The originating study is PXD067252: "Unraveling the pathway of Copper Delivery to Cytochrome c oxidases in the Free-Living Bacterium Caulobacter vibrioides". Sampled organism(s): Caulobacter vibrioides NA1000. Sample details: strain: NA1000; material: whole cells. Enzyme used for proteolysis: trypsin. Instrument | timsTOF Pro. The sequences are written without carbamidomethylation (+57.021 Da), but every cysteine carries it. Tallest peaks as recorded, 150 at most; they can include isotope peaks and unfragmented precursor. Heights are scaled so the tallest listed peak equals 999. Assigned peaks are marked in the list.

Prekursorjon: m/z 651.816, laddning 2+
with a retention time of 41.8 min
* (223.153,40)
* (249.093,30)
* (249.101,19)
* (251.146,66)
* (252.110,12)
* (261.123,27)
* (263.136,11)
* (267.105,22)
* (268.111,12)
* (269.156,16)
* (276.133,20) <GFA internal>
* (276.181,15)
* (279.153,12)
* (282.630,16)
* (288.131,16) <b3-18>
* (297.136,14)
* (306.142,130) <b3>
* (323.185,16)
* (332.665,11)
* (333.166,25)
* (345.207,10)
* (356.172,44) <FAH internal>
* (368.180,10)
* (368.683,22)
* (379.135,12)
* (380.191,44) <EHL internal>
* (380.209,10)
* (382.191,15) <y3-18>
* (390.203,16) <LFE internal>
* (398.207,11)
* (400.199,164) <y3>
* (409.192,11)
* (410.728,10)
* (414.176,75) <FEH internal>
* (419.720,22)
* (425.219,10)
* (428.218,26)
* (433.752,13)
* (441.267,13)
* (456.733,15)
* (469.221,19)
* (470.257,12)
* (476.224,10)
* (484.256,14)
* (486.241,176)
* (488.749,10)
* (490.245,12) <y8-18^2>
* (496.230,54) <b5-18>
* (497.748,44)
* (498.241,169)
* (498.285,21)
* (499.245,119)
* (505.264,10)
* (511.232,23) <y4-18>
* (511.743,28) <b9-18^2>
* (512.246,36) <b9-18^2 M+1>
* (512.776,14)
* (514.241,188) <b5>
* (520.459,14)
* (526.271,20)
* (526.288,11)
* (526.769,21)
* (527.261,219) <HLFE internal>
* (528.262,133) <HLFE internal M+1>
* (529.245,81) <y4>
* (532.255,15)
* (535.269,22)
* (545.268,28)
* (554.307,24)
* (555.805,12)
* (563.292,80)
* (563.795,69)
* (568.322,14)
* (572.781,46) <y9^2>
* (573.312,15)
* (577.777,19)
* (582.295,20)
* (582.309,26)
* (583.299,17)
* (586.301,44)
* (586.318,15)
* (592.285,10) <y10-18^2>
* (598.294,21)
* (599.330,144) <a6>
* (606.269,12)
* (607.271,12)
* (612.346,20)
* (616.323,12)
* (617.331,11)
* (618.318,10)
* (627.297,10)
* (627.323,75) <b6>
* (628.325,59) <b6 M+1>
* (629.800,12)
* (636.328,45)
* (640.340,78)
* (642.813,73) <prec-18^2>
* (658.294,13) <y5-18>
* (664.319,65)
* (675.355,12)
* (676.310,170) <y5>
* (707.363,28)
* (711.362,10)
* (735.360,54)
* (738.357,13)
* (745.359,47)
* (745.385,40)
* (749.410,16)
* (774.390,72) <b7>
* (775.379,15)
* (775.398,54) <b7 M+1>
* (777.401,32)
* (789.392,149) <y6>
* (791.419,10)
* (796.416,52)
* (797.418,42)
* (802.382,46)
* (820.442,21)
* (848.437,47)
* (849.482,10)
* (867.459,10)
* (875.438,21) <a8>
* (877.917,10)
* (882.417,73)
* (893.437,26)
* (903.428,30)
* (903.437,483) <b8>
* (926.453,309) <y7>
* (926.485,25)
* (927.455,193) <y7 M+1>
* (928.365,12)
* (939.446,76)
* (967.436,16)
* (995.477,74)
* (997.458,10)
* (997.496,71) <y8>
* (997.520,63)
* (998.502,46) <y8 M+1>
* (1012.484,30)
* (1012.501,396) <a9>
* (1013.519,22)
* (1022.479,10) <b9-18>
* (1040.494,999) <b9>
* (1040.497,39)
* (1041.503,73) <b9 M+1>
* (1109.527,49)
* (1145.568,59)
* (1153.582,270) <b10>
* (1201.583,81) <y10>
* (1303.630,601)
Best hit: TGFAHLFEHLM, 99%
Calculated monoisotopic mass: 1301.6227 Da; Explained intensity: 58%; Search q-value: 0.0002; Neutral mass: 1301.617 Da; Cleavage: one end was not made by the enzyme; Order not fixed by the main ion series: none